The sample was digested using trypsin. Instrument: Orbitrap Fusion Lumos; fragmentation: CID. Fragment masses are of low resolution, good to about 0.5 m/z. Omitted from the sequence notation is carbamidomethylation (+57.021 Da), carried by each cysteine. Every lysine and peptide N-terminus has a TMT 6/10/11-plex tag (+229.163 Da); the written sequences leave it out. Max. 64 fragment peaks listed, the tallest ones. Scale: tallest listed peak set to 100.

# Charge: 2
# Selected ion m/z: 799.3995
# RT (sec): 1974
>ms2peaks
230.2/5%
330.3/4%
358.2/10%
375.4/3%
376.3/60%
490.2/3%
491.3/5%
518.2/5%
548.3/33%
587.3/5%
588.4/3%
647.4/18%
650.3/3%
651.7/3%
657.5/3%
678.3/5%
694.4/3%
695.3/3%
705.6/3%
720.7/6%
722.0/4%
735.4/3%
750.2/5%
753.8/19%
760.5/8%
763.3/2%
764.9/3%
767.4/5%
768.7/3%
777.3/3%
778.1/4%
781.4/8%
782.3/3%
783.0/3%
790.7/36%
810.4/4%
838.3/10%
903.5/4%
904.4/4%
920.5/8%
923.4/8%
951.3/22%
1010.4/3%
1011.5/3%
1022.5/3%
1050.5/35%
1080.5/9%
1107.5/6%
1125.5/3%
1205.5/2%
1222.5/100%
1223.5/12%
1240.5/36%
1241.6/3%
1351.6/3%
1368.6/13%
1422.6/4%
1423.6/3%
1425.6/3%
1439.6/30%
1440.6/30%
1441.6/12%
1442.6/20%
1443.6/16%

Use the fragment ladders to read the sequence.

The precursor is at m/z 799.3995, its charge is 2+, and its neutral mass is 1596.784 Da.

Reading the y ions from the C-terminus, with water plus a proton (19.018) as the start:
y1 376.3: +357.3 = K(+229.16)
y2 491.3: +115.0 = D
y3 548.3: +57.0 = G
y4 647.4: +99.1 = V
y5 760.5: +113.1 = L/I
y6 920.5: +160.0 = C(+57.02)
y7 1080.5: +160.0 = C(+57.02)
y8 1240.5: +160.0 = C(+57.02)
MH+ exceeds the last y ion by 357.3, corresponding to Q with the terminal +229.16

b series, reading in from the N-terminus, initial value a proton (1.007):
b1 358.2: +357.2 = Q with the terminal +229.16
b2 518.2: +160.0 = C(+57.02)
b3 678.3: +160.1 = C(+57.02)
b4 838.3: +160.0 = C(+57.02)
b5 951.3: +113.0 = L/I
b6 1050.5: +99.2 = V
b7 1107.5: +57.0 = G
b8 1222.5: +115.0 = D
Subtract the last b ion from the whole peptide (MH+, less water): 357.3 = K(+229.16)

The assignment is QCCCIVGDK, and calculation gives its mass as 1596.783 Da. The masses do not tell L from I, so that choice is not read from the ladders.

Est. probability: 0.99
Assignments: {"y1": 376.3, "y2": 491.3, "y3": 548.3, "y4": 647.4, "y5": 760.5, "y6": 920.5, "y7": 1080.5, "y8": 1240.5, "b1": 358.2, "b2": 518.2, "b3": 678.3, "b4": 838.3, "b5": 951.3, "b6": 1050.5, "b7": 1107.5, "b8": 1222.5, "y6-NH3": 903.5, "b8-NH3": 1205.5, "a1": 330.3, "a2": 490.2, "a3": 650.3, "a4": 810.4, "a5": 923.4, "a6": 1022.5, "prec-H2O²⁺": 790.7, "y8 M+1": 1241.6}